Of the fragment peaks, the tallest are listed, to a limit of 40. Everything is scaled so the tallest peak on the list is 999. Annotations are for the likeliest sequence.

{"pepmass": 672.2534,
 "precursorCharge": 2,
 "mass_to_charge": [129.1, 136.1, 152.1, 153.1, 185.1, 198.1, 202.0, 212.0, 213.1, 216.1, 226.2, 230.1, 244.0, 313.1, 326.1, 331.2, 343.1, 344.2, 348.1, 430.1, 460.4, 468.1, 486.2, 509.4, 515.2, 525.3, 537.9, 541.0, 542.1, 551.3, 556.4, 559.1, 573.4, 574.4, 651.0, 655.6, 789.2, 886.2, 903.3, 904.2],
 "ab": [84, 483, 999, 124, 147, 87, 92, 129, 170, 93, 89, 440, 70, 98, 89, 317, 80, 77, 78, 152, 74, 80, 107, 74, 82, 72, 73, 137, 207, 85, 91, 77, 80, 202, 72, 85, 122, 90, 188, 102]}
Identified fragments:
- b2 +DN, 230.1
- b3 +L, 343.1
- y1-H2O, 129.1
- y2-H3PO4, 216.1
- y3-H3PO4, 331.2
- y4-H3PO4, 430.1
- y5-H3PO4, 559.1
- y7-H3PO4, 789.2
- y8-H3PO4, 903.3
- b2-H2O, 212.0
- b2-NH3, 213.1
- b3-NH3, 326.1
- a2, 202.0
- y8-H3PO4+i, 904.2
Best hit: DNLNDDEVDS[Phospho]K
Conf.: 99%
Could also be: none found
Modified residues: phosphorylation on S10
Molecular formula: C49H79N14O28P
Calculated monoisotopic mass: 1342.4926 Da
Mass error: -0.3 ppm
Bond coverage: 2 of 10
From protein: Tyrosine-protein kinase Lyn (Lyn, P25911)
Stretches of unproven order: D1-N2, N4-K11

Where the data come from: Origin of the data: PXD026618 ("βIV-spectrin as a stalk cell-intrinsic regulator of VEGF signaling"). The origin of the sample is Mus musculus. The mass spectrometer used for acquisition was Orbitrap Fusion Lumos. Fragments were measured at unit resolution, so match them within 0.5 m/z.